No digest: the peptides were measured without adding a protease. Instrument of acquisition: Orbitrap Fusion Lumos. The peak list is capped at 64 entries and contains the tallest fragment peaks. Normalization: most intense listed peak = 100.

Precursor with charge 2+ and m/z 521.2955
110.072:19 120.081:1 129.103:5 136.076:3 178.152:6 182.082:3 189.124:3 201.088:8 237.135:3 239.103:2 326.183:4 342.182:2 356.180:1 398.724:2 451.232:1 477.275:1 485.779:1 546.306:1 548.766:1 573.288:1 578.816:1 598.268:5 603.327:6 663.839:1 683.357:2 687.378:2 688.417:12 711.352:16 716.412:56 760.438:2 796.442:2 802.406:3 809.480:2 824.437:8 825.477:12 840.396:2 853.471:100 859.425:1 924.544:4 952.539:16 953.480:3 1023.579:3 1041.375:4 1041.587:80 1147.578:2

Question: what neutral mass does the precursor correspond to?
The m/z less the proton mass (1.00728), all multiplied by 2, is 1040.576 Da.

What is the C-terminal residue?
It is alanine (A).

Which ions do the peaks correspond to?
b7	853.471
parent	1041.587
b6	716.412
imm H	110.072
b8	952.539
a6	688.417
a7	825.477
b5	603.327
y3	326.183
a8	924.544
internal HV	237.135
y2	189.124
imm F	120.081
b4	546.306

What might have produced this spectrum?
RELFGIHVA 0.99